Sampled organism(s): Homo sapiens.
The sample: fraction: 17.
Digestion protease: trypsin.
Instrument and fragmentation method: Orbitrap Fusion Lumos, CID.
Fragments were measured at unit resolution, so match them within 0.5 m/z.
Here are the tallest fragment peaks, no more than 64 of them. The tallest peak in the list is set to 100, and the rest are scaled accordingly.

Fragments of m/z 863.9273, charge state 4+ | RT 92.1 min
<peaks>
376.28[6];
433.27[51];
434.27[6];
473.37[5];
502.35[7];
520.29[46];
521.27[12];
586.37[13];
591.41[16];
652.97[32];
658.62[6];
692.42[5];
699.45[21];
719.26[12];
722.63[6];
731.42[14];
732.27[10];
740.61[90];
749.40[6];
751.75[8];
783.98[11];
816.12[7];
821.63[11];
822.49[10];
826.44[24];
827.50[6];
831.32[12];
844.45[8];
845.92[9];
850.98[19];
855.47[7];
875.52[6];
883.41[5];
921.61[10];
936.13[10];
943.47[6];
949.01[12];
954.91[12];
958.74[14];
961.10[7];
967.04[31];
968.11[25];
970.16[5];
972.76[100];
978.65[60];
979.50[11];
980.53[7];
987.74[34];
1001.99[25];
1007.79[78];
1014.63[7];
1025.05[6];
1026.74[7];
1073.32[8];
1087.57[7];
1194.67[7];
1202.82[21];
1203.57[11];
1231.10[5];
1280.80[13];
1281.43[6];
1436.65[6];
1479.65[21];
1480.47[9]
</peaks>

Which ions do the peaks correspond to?
y1: 376.28
y2: 433.27
y3: 520.29
y4: 591.41
y5: 692.42
y6: 749.40
y19^2: 987.74
b8: 844.45
b13: 1479.65
b13^2: 740.61
b15^2: 845.92
b22^2: 1202.82
b23^2: 1231.10
b24^2: 1280.80
y8-H2O: 875.52
b8-H2O: 826.44
b7 or y6-H2O: 731.42
y2 isotope: 434.27
y3 isotope: 521.27
b8-H2O isotope: 827.50
b13 isotope: 1480.47

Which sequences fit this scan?
  [+42.0106]-AGDSEQTLQNHQQPNGGEPFLIGVSGGTASGK[+229.1629] (almost certain, 99%)

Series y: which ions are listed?
y1, y2, y3, y4, y5, y6 and y19.

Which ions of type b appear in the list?
b8, b13, b15, b22, b23 and b24.

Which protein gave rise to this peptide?
Uridine-cytidine kinase 2 (UCK2, Q9BZX2), residues 2 to 33.